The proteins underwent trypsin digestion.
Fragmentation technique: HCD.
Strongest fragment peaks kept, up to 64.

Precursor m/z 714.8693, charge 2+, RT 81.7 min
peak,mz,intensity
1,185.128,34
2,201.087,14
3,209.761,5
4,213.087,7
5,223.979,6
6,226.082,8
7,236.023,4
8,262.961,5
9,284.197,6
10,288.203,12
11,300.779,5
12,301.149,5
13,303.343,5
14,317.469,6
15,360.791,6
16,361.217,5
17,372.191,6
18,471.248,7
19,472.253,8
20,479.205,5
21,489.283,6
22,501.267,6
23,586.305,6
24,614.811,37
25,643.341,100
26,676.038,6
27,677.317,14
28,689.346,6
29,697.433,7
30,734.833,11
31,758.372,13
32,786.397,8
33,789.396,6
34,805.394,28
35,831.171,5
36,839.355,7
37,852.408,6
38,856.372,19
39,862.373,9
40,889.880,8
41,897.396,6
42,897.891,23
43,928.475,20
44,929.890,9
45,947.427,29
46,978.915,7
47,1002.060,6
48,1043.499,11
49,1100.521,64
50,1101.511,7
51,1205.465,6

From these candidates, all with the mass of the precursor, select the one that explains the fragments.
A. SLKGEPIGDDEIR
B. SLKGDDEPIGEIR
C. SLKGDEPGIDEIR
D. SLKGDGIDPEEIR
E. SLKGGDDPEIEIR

Answer: D, SLKGDGIDPEEIR. In terms of matched b and y ions, the counts are 4 for A, 6 for B, 6 for C, 9 for D and 4 for E.

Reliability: very high, 99%
Labelled peaks:
mz,ion
213.087,int DP
288.203,y2
301.149,int KGD
501.267,b5
614.811,y11²⁺
643.341,y5
758.372,y6
786.397,b8
928.475,y8
1043.499,y9
1100.521,y10